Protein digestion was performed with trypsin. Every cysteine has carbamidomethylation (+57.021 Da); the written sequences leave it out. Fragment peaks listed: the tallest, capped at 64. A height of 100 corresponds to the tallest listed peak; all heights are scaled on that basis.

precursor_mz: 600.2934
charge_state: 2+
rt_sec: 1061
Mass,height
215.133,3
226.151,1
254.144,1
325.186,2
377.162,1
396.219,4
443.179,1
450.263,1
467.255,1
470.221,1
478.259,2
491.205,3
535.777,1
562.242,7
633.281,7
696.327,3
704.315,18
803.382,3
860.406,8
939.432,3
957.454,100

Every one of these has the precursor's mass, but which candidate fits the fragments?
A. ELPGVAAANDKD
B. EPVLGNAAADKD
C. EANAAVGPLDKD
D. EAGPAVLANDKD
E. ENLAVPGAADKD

Candidate A.

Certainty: very strong, 99%
Peak identities: 325.186 internal-PGVA, 377.162 y3, 396.219 internal-PGVAA, 467.255 internal-PGVAAA, 470.221 y10-H2O^2+, 478.259 b5-H2O, 491.205 y4, 535.777 y11^2+, 562.242 y5, 633.281 y6, 704.315 y7, 803.382 y8, 860.406 y9, 957.454 y10